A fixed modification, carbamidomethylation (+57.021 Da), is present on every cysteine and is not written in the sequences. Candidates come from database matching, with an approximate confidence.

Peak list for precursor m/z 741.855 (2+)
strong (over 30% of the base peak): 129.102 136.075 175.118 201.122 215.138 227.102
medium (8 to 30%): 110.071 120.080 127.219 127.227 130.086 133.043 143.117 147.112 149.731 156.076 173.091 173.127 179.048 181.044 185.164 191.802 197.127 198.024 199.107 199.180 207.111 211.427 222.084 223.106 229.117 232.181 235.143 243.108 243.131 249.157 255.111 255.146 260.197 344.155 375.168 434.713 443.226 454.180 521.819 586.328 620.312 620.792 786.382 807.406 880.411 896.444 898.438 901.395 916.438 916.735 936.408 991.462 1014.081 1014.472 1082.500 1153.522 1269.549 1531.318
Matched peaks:
a2 215.14
y12²⁺ 620.79
y1 156.08
y3 344.16
y10 1014.47
y8 786.38
immonium H 110.07
y9 901.40
y2 243.11
y4 443.23
b2 243.13
Proposed sequence: IEPELDGSAQVTSH
Est. probability: 99%
Modified residues: none | Elemental formula: C62H99N17O25 | Share of listed intensity explained: 18% | Backbone bonds with an ion: 8 of 13 | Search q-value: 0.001 | Protein's organism: Homo sapiens | Observed mass: 1481.695 Da | Order not shown by the fragments: I1-E2, P3-E4, G7-Q10

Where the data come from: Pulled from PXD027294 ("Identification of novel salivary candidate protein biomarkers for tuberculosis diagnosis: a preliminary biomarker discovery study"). The biological source of the sample is Homo sapiens. Salivary proteins methanol/chloroform precipitated, FASP trypsin digestion, C18 desalting; nanoLC C18 (60 min 6-40% acetonitrile gradient) on Q Exactive Orbitrap, top-10 data-dependent acquisition, positive mode. Sample conditions: material: saliva. Digestion of the proteins employed trypsin. Spectra were acquired by HCD fragmentation; the instrument was Q Exactive.